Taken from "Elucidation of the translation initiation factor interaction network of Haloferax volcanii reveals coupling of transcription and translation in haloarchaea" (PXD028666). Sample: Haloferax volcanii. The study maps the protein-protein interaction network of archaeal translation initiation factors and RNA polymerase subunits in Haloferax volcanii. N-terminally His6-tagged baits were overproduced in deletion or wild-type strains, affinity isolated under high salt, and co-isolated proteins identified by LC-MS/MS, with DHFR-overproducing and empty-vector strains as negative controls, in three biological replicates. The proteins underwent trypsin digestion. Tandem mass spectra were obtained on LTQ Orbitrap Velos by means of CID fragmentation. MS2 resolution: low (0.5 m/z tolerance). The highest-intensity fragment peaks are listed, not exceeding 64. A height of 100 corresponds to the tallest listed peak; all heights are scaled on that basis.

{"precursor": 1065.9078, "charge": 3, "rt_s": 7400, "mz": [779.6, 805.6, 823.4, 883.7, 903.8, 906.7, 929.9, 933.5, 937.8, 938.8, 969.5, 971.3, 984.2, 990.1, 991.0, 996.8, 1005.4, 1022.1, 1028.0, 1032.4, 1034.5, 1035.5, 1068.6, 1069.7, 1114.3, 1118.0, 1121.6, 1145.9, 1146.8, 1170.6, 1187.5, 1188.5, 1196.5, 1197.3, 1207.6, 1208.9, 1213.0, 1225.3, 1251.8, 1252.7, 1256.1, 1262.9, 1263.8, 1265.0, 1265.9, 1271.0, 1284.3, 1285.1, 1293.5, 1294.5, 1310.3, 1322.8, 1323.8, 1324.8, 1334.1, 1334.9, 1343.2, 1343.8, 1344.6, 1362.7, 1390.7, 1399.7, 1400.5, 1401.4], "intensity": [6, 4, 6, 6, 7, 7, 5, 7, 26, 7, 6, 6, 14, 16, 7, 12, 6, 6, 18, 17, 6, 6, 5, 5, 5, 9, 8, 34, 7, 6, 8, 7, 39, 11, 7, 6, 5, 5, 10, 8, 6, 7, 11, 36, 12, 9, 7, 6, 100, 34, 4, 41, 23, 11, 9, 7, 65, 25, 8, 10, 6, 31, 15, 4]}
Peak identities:
1251.8	y13
1322.8	y14 +A
996.8	y20(2+)
1032.4	y21(2+) +A
1145.9	y24(2+) +GVA
1196.5	y25(2+) +T
1265.0	y26(2+) +H
1293.5	y27(2+) +G
1343.2	y28(2+) +V
1399.7	y29(2+) +I
990.1	y31(3+) +GL
805.6	b8
1390.7	b15
937.8	b19(2+)
1344.6	b29(2+)
1362.7	a15
1252.7	y13+i
1323.8	y14+i
Peptide: DIGLIVGHTGVAAGERVLDAGTGTGVLSAYLGR (confidence 90%)
Intensity explained: 56%
Backbone bonds with an ion: 13 of 32
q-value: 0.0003
Observed mass: 3194.702 Da
Residues the ladder does not order: D1-I2, G3-L4, G10-A12, G14-E15, R16-D19, G21-A29, Y30-R33